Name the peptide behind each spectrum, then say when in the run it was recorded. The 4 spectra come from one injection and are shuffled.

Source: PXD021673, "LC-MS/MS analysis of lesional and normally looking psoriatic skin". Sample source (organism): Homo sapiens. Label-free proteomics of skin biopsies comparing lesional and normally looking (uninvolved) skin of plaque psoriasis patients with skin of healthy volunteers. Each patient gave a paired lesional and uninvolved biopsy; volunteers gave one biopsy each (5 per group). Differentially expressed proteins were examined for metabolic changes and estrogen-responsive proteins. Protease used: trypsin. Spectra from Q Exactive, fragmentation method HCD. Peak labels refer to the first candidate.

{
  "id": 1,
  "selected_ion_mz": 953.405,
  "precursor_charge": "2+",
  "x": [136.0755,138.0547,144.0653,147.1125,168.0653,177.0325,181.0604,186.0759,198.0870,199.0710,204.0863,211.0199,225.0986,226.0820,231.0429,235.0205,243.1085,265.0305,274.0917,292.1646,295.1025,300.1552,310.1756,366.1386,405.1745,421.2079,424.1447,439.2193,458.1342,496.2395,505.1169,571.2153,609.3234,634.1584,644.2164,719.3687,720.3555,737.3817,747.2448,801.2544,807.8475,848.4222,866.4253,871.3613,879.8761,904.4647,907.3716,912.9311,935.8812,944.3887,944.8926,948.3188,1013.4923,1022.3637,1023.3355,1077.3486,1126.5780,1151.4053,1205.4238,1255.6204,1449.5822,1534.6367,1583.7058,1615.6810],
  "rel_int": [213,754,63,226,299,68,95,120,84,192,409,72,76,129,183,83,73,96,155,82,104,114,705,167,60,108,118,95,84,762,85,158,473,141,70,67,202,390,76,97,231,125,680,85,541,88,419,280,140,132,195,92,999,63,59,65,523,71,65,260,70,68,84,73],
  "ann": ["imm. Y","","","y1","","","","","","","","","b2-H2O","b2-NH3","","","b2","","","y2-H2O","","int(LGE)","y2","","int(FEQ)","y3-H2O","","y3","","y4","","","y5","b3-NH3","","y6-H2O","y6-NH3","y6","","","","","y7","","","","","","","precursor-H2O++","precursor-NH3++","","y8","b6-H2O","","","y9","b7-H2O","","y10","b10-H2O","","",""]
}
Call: QNC[Glutathione]ELFEQLGEYK
P(correct): 0.90
tR = 58.0 min

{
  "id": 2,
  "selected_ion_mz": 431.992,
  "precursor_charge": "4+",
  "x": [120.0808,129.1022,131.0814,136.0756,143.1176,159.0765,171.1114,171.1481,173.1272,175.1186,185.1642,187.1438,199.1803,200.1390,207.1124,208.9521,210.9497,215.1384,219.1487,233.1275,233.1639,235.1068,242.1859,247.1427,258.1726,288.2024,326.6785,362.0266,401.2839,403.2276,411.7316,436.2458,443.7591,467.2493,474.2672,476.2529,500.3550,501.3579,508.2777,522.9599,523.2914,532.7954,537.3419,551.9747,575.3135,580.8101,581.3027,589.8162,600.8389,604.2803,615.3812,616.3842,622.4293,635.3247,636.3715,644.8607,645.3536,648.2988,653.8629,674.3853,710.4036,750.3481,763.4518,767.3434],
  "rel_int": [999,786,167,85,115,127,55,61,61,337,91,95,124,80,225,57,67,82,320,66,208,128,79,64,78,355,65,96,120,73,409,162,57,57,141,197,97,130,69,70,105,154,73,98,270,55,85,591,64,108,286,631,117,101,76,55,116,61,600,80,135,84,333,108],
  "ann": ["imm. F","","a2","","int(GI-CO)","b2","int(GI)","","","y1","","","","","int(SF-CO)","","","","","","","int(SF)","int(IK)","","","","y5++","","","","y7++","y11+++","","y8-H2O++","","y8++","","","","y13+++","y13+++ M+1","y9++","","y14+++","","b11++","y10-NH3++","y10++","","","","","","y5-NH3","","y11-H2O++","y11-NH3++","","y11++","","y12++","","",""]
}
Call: ASFIKNLQ[Deamidated]GISSFRR
P(correct): 0.99
tR = 56.9 min

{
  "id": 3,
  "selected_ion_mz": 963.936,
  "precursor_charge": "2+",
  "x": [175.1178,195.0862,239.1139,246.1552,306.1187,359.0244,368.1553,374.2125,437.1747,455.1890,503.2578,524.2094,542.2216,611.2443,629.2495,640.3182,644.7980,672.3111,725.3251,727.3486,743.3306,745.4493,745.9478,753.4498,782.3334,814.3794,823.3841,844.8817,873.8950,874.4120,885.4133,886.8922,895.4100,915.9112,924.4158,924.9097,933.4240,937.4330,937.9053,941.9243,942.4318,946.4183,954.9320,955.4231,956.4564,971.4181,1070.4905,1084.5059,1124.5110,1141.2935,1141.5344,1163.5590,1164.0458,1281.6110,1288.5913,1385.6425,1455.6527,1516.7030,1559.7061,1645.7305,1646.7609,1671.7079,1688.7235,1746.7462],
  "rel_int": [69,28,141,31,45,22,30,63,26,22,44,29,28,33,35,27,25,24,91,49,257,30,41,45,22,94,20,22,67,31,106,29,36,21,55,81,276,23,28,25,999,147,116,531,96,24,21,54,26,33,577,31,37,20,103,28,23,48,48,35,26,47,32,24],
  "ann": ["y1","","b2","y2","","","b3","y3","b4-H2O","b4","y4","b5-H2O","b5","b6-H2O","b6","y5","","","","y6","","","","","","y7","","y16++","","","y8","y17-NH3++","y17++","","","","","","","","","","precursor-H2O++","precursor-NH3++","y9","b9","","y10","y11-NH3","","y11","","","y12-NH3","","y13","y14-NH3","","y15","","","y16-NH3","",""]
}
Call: HTESSSR[Deamidated]GQAASSHEQAR
P(correct): 0.90
tR = 18.1 min

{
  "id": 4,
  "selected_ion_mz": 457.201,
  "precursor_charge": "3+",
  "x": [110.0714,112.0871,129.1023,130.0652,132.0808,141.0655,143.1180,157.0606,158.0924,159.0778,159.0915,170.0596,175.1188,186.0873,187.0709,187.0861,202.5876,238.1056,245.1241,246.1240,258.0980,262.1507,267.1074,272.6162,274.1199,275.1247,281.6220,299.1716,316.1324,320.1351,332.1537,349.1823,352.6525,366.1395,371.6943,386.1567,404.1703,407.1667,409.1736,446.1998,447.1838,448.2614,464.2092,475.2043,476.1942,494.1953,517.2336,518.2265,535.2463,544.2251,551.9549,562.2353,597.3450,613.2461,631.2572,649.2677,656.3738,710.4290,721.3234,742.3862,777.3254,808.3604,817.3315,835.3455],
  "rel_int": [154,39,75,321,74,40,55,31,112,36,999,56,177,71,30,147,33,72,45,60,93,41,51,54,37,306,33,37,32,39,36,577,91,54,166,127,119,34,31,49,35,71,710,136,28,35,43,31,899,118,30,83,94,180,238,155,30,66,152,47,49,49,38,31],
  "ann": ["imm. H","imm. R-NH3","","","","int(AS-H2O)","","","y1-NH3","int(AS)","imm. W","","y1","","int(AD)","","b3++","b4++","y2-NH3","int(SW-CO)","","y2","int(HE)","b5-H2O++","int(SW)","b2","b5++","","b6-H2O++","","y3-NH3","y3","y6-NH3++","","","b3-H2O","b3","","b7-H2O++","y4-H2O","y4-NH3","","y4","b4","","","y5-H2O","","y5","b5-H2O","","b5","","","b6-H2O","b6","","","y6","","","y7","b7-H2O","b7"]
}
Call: HHEASSWADSSR
P(correct): 0.99
tR = 23.0 min